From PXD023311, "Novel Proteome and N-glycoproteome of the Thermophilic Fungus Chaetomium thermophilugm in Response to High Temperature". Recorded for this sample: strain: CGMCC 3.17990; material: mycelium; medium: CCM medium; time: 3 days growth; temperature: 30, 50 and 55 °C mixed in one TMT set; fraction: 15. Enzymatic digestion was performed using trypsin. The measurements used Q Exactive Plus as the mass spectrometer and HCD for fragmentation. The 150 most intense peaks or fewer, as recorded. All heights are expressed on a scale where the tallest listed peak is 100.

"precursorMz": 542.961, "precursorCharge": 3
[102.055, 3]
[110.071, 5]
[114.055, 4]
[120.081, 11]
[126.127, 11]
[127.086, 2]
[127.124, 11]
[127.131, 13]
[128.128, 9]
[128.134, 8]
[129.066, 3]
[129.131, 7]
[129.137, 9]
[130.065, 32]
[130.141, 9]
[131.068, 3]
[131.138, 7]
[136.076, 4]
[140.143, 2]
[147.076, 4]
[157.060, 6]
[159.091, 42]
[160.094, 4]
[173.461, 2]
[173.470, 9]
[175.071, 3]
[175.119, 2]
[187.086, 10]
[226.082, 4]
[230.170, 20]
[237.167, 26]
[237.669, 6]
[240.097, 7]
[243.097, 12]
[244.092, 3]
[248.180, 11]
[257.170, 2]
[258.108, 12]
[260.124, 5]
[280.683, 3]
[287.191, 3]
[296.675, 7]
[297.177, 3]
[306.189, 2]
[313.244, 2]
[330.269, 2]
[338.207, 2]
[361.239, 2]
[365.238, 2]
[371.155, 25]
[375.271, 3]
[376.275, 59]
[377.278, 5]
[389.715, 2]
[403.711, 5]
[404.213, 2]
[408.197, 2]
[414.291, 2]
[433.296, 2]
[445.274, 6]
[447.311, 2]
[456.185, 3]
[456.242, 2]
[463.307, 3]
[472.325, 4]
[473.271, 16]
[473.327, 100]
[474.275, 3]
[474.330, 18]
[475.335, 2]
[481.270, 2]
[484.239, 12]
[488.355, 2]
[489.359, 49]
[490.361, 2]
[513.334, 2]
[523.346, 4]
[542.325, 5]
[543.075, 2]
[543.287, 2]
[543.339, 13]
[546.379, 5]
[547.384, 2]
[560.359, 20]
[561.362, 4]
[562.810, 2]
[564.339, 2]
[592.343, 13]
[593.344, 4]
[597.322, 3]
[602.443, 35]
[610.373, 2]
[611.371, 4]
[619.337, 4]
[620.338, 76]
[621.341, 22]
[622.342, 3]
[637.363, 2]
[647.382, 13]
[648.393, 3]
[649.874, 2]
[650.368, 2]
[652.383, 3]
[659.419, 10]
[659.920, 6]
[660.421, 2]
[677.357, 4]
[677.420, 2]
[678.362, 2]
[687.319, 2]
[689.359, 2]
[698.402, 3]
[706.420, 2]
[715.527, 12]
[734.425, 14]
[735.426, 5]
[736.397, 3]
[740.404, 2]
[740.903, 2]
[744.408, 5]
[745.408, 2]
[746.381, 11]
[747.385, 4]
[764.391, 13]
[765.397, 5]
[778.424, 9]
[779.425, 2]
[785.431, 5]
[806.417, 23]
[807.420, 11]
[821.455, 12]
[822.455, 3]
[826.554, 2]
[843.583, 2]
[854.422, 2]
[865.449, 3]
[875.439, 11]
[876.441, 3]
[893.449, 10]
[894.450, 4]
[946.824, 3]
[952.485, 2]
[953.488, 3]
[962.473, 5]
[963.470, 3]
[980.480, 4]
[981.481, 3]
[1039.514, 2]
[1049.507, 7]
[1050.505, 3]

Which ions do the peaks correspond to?
120.081 [Imm-F] | 126.127 [tag reporter] | 127.124 [tag reporter] | 127.131 [tag reporter] | 128.128 [tag reporter] | 128.134 [tag reporter] | 129.131 [tag reporter] | 129.137 [tag reporter] | 130.141 [tag reporter] | 131.138 [tag reporter] | 147.076 [SS-CO internal] | 157.060 [SS-H2O internal] | 159.091 [Imm-W] | 160.094 [Imm-W isotope] | 175.071 [SS internal] | 230.170 [cleaved tag] | 237.167 [y2++] | 237.669 [y2++ isotope] | 280.683 [y3++] | 287.191 [b1] | 376.275 [y1] | 377.278 [y1 isotope] | 445.274 [a2] | 473.271 [b2] | 473.327 [y2] | 474.275 [b2 isotope] | 474.330 [y2 isotope] | 475.335 [y2 2nd isotope] | 560.359 [y3] | 561.362 [y3 isotope] | 592.343 [a3] | 593.344 [a3 isotope] | 620.338 [b3] | 621.341 [b3 isotope] | 622.342 [b3 2nd isotope] | 734.425 [y5] | 735.426 [y5 isotope] | 778.424 [a4] | 779.425 [a4 isotope] | 806.417 [b4] | 807.420 [b4 isotope] | 821.455 [y6] | 822.455 [y6 isotope] | 865.449 [a5] | 875.439 [b5-H2O] | 876.441 [b5-H2O isotope] | 893.449 [b5] | 894.450 [b5 isotope] | 952.485 [a6] | 962.473 [b6-H2O] | 963.470 [b6-H2O isotope] | 980.480 [b6] | 981.481 [b6 isotope] | 1049.507 [b7-H2O] | 1050.505 [b7-H2O isotope]

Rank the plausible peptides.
{"[TMT6plex]-GWFWSSSSPK[TMT6plex]": 0.99}

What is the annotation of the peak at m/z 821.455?
At m/z 821.455 the ion is y6, which denotes the last 6 residues (SSSSPK), charge 1+.

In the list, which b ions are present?
b1, b2, b3, b4, b5 and b6.

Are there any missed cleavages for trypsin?
None were missed.

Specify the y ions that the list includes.
y1, y2, y3, y5 and y6.